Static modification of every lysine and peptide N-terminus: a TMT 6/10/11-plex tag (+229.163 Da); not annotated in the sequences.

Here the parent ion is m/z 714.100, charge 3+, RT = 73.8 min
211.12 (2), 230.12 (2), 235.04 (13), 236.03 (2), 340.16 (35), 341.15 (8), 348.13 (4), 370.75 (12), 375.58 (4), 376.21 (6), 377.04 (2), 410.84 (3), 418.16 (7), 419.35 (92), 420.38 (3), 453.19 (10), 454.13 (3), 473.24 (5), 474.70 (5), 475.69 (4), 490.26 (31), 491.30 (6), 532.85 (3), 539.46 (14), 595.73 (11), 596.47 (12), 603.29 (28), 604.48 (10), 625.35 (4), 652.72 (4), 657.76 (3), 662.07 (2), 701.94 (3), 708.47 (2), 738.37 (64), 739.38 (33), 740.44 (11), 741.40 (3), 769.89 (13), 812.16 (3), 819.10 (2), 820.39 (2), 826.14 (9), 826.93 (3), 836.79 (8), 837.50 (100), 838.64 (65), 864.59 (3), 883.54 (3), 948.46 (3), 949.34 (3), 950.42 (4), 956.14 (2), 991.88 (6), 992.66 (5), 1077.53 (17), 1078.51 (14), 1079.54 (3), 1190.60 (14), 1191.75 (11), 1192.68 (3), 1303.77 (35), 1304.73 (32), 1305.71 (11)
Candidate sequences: {"PSPNIPIELIPHINK": 0.99}
PTMs: only the fixed ones | Monoisotopic mass: 2139.2822 Da | Backbone bonds with an ion: 10 of 14 | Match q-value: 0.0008
Labelled peaks: y1 = 376.21, y2 = 490.26, y3 = 603.29, y4 = 740.44, y4^2+ = 370.75, y5 = 837.50, y5^2+ = 419.35, y6 = 950.42, y10^2+ = 701.94, b4 = 625.35, b5 = 738.37, b7 = 948.46, b7^2+ = 474.70, b8 = 1077.53, b8^2+ = 539.46, b9 = 1190.60, b9^2+ = 595.73, b10 = 1303.77, b12^2+ = 769.89, b13^2+ = 826.14, y2-NH3 = 473.24, y5-NH3 = 820.39, y2 M+1 = 491.30, y3 M+1 = 604.48, b5 M+1 = 739.38, y4 M+1 = 741.40, y5 M+1 = 838.64, b7 M+1 = 949.34, b8 M+1 = 1078.51, b9 M+1 = 1191.75, b10 M+1 = 1304.73

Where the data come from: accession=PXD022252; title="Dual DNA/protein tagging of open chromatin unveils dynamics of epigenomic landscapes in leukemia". Sample species: Homo sapiens. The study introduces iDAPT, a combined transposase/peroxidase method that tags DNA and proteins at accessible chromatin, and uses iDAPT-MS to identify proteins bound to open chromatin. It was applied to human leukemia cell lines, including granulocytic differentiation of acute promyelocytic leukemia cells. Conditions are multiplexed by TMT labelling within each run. Experimental condition: material: nuclear lysate; extract: streptavidin enrichment of biotin-tagged chromatin proteins. Enzyme used for proteolysis: trypsin. The measurements used LTQ Orbitrap as the mass spectrometer and CID for fragmentation. Expect fragment mass errors of up to 0.5 m/z.